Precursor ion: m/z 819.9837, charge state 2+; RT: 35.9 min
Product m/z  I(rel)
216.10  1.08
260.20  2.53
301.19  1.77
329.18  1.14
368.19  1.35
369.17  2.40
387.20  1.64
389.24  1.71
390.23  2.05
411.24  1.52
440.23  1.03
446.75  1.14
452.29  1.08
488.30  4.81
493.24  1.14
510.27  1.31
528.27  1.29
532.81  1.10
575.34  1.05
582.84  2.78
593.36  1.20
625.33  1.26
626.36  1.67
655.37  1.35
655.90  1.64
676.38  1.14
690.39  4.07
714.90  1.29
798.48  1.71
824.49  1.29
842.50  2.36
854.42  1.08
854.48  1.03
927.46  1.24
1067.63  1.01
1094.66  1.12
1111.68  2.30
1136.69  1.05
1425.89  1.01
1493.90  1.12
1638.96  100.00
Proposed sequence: SQLGAALRPGLSVEIK
Confidence: very strong
Elemental formula: C72H127N21O22 | Calculated mass: 1637.9465 Da | Precursor error: +3.9 ppm | Explained intensity: 83% | Bonds covered: 8 of 15 | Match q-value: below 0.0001 | Measured neutral mass: 1637.953 Da | Residues whose order the peaks leave open: S1-Q2, G4-A6, L7-R8, P9-L11, I15-K16
Fragment annotation: y2 at 260.20, y3 at 389.24, y4 at 488.30, y5 at 575.34, y8 at 842.50, y10 at 1111.68, y13²⁺ at 655.90, b2 at 216.10, b3 at 329.18, b6 at 528.27, b11²⁺ at 532.81, b14²⁺ at 690.39, y8-H2O at 824.49, y10-NH3 at 1094.66, b4-H2O at 368.19, b4-NH3 at 369.17, b6-H2O at 510.27, b8-H2O²⁺ at 390.23, a3 at 301.19, precursor at 1638.96

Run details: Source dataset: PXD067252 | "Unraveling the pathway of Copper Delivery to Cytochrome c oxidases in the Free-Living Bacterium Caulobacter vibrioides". Biological source: Caulobacter vibrioides NA1000. Conditions of this sample: strain: NA1000; material: whole cells. Cleaved with trypsin. Acquired on timsTOF Pro.